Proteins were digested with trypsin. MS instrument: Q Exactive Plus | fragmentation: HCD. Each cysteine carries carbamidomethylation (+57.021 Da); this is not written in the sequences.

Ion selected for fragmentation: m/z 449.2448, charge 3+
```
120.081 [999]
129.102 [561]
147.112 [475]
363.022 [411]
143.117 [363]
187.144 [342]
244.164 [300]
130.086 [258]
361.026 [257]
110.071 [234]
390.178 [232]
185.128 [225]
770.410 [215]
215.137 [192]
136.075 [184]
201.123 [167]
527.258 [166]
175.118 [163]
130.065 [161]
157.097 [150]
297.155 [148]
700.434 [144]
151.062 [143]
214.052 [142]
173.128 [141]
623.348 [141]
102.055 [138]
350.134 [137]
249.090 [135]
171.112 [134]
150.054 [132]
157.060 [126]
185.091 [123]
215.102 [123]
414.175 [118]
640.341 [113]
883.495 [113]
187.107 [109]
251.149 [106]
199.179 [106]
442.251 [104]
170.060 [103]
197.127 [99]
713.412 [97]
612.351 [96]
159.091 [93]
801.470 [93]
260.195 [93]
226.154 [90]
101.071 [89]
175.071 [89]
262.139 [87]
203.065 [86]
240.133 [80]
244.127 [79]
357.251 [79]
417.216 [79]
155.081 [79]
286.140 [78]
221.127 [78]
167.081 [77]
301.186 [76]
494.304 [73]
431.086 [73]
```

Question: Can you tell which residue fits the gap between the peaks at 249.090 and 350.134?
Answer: Here the gap is 101.044, a match for threonine (T) with its residue mass of 101.048.

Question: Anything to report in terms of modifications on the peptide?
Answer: Yes, it has oxidation on M2.

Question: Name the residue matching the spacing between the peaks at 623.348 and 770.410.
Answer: The match is phenylalanine (F): gap 147.062, residue mass 147.068.

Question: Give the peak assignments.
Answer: 120.081 [immonium F], 129.102 [y1-H2O], 147.112 [y1], 244.164 [y2], 130.086 [y1-NH3], 110.071 [immonium H], 770.410 [y6], 527.258 [internal LFEH], 623.348 [y5], 102.055 [immonium E], 350.134 [b3], 249.090 [b2], 185.091 [b2-CH4SO], 414.175 [internal FEH], 883.495 [y7], 442.251 [y7++], 226.154 [y2-H2O], 357.251 [y3], 286.140 [b3-CH4SO], 494.304 [y4]

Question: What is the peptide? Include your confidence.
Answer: TM(+15.99)TLLFEHLPK
P(correct): 99%

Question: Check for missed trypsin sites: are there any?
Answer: It has none.

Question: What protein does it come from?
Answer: Peptidase S9 prolyl oligopeptidase catalytic domain-containing protein (Mp_5g01370, A0AAF6BDS2), residues 357 to 367; it is shared, with other genes numbering 1.